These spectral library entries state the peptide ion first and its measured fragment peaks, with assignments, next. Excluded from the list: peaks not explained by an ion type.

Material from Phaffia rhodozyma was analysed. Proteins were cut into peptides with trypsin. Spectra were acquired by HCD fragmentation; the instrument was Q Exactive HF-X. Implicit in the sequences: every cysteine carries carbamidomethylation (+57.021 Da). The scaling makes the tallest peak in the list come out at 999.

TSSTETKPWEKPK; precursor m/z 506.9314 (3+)
129.102,860 = y1-H2O
147.113,242 = y1
161.092,991 = a2
171.077,307 = b2-H2O
189.087,742 = b2
226.155,232 = y2-H2O
244.166,999 = y2
258.108,104 = b3-H2O
372.260,132 = y3
392.722,139 = y6²⁺
413.183,140 = internal-PWE
541.278,238 = internal-KPWE
562.808,307 = y9-H2O²⁺
571.813,142 = y9²⁺
622.337,296 = y10²⁺
656.848,123 = y11-H2O²⁺
665.854,751 = y11²⁺
709.370,266 = y12²⁺
784.436,828 = y6
Posterior probability: 0.99